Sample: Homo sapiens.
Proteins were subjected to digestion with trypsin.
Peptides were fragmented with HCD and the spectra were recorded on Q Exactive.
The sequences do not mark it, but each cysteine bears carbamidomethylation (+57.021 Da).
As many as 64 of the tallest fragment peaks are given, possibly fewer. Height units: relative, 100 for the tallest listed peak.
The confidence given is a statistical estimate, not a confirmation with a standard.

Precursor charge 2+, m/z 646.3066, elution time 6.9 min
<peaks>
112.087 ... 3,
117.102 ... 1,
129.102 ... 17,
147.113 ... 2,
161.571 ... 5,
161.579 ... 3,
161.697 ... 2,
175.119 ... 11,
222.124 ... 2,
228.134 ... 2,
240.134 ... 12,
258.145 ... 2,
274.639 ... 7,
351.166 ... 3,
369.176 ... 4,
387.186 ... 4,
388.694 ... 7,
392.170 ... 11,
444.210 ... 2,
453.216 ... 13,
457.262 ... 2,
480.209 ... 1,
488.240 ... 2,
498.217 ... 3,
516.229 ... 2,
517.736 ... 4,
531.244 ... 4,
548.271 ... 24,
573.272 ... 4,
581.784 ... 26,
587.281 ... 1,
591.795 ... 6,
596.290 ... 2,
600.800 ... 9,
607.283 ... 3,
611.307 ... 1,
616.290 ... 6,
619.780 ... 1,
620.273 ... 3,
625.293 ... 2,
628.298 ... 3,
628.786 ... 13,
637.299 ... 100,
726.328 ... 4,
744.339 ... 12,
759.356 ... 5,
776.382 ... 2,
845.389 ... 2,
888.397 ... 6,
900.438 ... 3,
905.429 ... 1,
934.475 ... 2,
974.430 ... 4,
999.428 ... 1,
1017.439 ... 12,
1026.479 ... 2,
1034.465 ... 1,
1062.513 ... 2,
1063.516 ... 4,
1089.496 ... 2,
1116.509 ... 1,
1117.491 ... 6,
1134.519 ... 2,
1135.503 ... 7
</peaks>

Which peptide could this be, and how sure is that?
EKEELDRGCR
Certainty: 99%
Could also be: -

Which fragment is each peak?
112.087: Imm-R-NH3
175.119: y1
240.134: b2-H2O
258.145: b2
369.176: b3-H2O
387.186: b3
388.694: y6++
392.170: y3
444.210: y7-H2O++
453.216: y7++
498.217: b4-H2O
516.229: b4
517.736: y8++
531.244: y4-NH3
548.271: y4
573.272: y9-NH3++
581.784: y9++
611.307: b5-H2O
637.299: precursor-H2O++
726.328: b6-H2O
744.339: b6
759.356: y6-NH3
776.382: y6
888.397: y7-NH3
900.438: b7
905.429: y7
1017.439: y8-NH3
1034.465: y8
1089.496: a9
1117.491: b9

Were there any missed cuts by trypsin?
Missed cleavages: 2; C-terminal to K2 and R7.

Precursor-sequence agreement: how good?
The theoretical m/z is 646.3066, which gives an error of 0.0 ppm.

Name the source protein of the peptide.
Hsp90 co-chaperone Cdc37 (CDC37, Q16543), residues 46 to 55.